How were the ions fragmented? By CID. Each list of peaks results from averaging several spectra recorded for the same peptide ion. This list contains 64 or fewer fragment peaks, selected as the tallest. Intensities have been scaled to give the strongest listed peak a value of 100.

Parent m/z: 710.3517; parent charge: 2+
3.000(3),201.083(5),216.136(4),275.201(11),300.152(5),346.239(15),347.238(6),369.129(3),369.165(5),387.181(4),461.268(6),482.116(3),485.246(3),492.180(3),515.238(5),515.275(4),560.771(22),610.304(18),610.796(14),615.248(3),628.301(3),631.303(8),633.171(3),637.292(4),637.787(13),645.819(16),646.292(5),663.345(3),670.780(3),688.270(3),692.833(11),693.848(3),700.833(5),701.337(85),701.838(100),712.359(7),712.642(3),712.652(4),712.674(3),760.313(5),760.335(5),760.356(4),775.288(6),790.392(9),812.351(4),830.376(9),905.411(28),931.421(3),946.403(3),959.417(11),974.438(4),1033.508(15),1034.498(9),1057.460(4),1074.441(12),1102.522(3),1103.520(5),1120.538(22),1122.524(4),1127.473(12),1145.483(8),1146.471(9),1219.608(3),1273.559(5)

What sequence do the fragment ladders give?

The precursor m/z of 710.3517 at charge 2+ translates to a neutral mass of 1418.689 Da.

Starting from water plus a proton (19.018), the y series reads from the C-terminus:
y2 275.201: +256.183 = possibly K + K
y3 346.239: +71.038 = A
y4 461.268: +115.029 = D
y? 790.392: +329.124 = an unassigned stretch
y? 905.411: +115.019 = D
y? 1033.508: +128.097 = K
y? 1120.538: +87.030 = S
y? 1219.608: +99.070 = V
Intact peptide (MH+) less the final y ion: 200.09 = a gap that may be A + E (this step gives no order)

b ladder (N-terminus first), start = proton (1.007):
b2 201.083: +200.076 = a gap that may be A + E, or C + P (this step gives no order)
b3 300.152: +99.069 = V
b4 387.181: +87.029 = S
b5 515.275: +128.094 = K
b? 830.376: +315.101 = an unassigned stretch
b? 959.417: +129.041 = E
b? 1074.441: +115.024 = D
b? 1145.483: +71.042 = A
b? 1273.559: +128.076 = K
Gap between the last b ion and the whole peptide (MH+, less water): 128.13 = K

The complement of y 790.392 lies 200.06 from b 830.376: a gap that may be A + E, or C + P (this step gives no order)

Combined: (200.076 Da)VSKD(200.06 Da)EDAKK. These steps give only the mass of each gap.

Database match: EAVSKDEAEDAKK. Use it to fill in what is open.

200.076: EA, 200.080 by calculation
200.06: EA, 200.080 by calculation
Calculated mass 1418.689 Da; observed 1418.689 Da.

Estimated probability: 99%
Ions assigned: 275.201 -> y2, 346.239 -> y3, 461.268 -> y4, 790.392 -> y7, 905.411 -> y8, 1033.508 -> y9, 1120.538 -> y10, 560.771 -> y10^2, 1219.608 -> y11, 610.304 -> y11^2, 645.819 -> y12^2, 201.083 -> b2, 300.152 -> b3, 387.181 -> b4, 515.275 -> b5, 830.376 -> b8, 959.417 -> b9, 1074.441 -> b10, 1145.483 -> b11, 1273.559 -> b12, 637.292 -> b12^2, 1102.522 -> y10-H2O, 1103.520 -> y10-NH3, 369.165 -> b4-H2O, 812.351 -> b8-H2O, 1127.473 -> b11-H2O, 628.301 -> b12-H2O^2, 931.421 -> a9, 701.337 -> p-H2O^2, 701.838 -> p-NH3^2, 216.136 -> int. SK, 347.238 -> y3 iso1, 610.796 -> y11^2 iso1, 1034.498 -> y9 iso1, 1146.471 -> b11 iso1